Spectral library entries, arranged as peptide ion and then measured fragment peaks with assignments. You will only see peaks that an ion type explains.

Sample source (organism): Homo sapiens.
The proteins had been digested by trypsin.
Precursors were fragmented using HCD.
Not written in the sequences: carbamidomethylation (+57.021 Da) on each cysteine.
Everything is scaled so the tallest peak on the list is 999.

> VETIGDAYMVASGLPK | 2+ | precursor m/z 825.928
1208.5964,999 y12;
229.1182,825 b2;
330.1653,737 b3;
312.1553,688 b3-H2O;
187.1442,648 int. TI-CO;
244.1653,619 y2;
201.1238,370 a2;
965.5145,370 y9;
572.3417,337 y6;
1151.5746,298 y11;
1036.5408,276 y10;
802.4443,250 y8;
501.3075,211 y5;
671.4139,209 y7;
397.2445,189 y4-NH3;
215.1386,185 int. TI;
286.1388,183 int. IGD;
387.1880,170 int. TIGD;
425.2390,170 b4-H2O;
414.2697,167 y4;
129.1024,128 y1-H2O;
147.1129,119 y1;
1422.7131,119 y14;
213.0872,119 int. ET-H2O;
231.0967,68 int. ET;
816.9187,58 precursor-H2O++;
136.0760,47 immonium Y;
226.1538,44 y2-H2O;
357.2466,44 y3;
130.0861,43 y1-NH3
Match confidence: 99%

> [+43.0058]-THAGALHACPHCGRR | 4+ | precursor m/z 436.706
507.2293,999 y8++;
400.6925,638 y14++++;
400.9429,581 y14++++ isotope;
488.2343,556 y13+++;
384.1743,283 y9+++;
432.4512,275 precursor-NH3++++;
471.7099,244 y7++;
175.1188,217 y1;
432.6993,198 precursor-NH3++++ isotope;
481.2160,178 b5;
464.5551,177 y12+++;
391.6944,169 y6++;
533.9222,131 y14+++;
209.1033,122 int. HA;
282.1199,115 b2;
145.0606,107 b1;
445.5477,101 y11+++;
594.3010,96 b6;
264.1092,93 b2-H2O
Match confidence: 99%

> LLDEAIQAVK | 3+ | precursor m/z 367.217
316.1140,999 int. DEA;
428.2506,975 y4-NH3;
147.1129,953 y1;
445.2772,603 y4;
429.1964,556 int. LDEA;
317.2185,527 y3;
130.0864,493 y1-NH3;
129.1024,432 y1-H2O;
427.2667,406 y4-H2O;
245.0768,397 int. DE;
246.1813,393 y2;
199.1806,367 a2;
342.2024,323 b3;
542.2826,267 b5;
299.1715,265 int. QAV;
229.1186,236 int. LD;
101.0714,215 immonium Q;
227.1755,206 b2;
514.2878,205 a5;
200.1031,197 int. QA;
558.3613,189 y5;
201.0870,175 int. EA;
471.2450,174 b4;
217.0819,170 int. DE-CO;
358.1608,169 int. LDE;
313.1871,101 int. AIQ;
629.3961,89 y6
Match confidence: 99%